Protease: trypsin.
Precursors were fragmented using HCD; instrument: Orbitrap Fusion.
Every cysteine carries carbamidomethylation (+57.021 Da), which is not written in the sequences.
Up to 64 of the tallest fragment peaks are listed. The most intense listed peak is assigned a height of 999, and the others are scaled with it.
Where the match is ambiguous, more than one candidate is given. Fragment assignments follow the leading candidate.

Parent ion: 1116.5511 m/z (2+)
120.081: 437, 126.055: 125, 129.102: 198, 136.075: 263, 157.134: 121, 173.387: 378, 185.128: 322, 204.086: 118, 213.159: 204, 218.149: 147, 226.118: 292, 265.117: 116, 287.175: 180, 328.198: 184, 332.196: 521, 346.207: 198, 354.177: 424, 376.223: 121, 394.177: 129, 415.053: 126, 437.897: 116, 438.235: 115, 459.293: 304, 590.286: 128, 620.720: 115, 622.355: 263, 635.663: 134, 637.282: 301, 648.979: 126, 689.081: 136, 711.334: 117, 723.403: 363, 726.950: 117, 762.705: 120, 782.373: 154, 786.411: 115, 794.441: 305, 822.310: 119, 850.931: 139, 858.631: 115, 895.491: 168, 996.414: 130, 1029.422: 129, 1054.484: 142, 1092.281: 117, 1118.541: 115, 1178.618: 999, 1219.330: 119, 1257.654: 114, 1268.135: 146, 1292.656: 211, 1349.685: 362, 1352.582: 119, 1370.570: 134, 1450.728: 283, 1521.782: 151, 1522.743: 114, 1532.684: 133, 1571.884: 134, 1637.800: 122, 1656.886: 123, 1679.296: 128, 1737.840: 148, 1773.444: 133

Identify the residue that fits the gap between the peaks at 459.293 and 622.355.
For a gap of 163.062, the match is tyrosine (Y), with residue mass 163.063.

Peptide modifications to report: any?
None.

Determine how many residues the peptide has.
20 residues long.

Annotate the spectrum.
218.149 [y2 +AK], 346.207 [y3 +Q], 459.293 [y4 +I], 622.355 [y5 +Y], 723.403 [y6 +T], 794.441 [y7 +A], 895.491 [y8 +T], 1178.618 [y10 +PW], 1292.656 [y11 +N], 1349.685 [y12 +G], 1450.728 [y13 +T], 1521.782 [y14 +A], 1737.840 [y16 +TD], 185.128 [b2 +AL], 332.196 [b3 +F], 711.334 [b6 +YTD], 782.373 [b7 +A], 1054.484 [b10 +TGN], 129.102 [y1-H2O], 328.198 [y3-H2O], 157.134 [a2], 265.117 [int YT], 120.081 [imm(F)], 136.075 [imm(Y)]

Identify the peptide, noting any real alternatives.
ALFYTDATGNPWTATYIQAK
Probability: 0.99
Not ruled out: nothing close

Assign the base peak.
Assignment for m/z 1178.618: y10, i.e. the last 10 residues (PWTATYIQAK), charge 1+.

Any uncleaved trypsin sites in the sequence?
None present.